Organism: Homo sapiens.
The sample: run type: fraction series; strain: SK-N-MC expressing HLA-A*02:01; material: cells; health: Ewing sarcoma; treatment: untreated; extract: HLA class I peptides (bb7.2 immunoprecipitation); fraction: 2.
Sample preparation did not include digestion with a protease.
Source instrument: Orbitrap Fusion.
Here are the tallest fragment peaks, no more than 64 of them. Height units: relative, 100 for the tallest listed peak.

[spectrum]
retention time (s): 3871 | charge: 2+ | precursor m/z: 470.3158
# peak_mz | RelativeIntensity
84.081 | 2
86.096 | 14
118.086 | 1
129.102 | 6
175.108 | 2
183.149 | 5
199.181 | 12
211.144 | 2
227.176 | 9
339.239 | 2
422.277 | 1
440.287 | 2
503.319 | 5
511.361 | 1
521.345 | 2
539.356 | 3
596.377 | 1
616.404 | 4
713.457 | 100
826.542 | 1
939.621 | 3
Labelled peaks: [(118.086, "y1 +V"), (175.108, "y2 +G"), (503.319, "y5 +KTV"), (616.404, "y6 +I"), (713.457, "y7 +P"), (826.542, "y8 +L"), (227.176, "b2 +LL"), (199.181, "a2"), (939.621, "precursor"), (183.149, "int(LP-CO)"), (211.144, "int(LP)"), (339.239, "int(PIK)"), (440.287, "int(PIKT)"), (539.356, "int(PIKTV)"), (596.377, "int(PIKTVG)"), (84.081, "immonium K-NH3"), (86.096, "immonium L/I")]
Best candidate: LLPIKTVGV
Probability correct: 99%
PTMs: none | Calculated monoisotopic mass: 938.6165 Da | Cleavages seen: 6 of 8 | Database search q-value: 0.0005 | Protein's organism: Homo sapiens | Observed mass: 938.617 Da | Order taken from the database: K5-V7